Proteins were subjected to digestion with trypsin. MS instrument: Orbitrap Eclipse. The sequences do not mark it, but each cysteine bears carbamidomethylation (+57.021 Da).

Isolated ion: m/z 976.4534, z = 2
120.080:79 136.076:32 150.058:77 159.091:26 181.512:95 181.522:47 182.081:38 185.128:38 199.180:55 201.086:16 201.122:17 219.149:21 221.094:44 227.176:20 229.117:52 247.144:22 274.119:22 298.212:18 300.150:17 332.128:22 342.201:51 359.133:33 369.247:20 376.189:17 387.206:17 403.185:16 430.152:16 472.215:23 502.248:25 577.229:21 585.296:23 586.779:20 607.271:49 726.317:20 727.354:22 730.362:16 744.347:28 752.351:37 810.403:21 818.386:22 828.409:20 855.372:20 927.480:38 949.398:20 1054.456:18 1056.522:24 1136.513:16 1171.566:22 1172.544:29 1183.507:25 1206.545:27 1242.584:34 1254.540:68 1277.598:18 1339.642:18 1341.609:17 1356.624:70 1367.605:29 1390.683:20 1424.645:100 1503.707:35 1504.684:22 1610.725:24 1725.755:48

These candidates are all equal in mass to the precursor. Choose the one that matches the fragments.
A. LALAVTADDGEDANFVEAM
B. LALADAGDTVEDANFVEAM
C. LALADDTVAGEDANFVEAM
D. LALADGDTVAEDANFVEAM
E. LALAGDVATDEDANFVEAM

The answer is LALADAGDTVEDANFVEAM, option B.

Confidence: 99%
Assigned peaks: 120.080 = F immonium | 150.058 = y1 | 1356.624 = b14 | 221.094 = y2 | 927.480 = b10 | 185.128 = b2 | 1503.707 = b15 | 1242.584 = b13 | 1056.522 = b11 | 1171.566 = b12 | 727.354 = b8 | 332.128 = y3-18 | 810.403 = b9-18 | 369.247 = b4 | 828.409 = b9 | 298.212 = b3 | 376.189 = int. FVE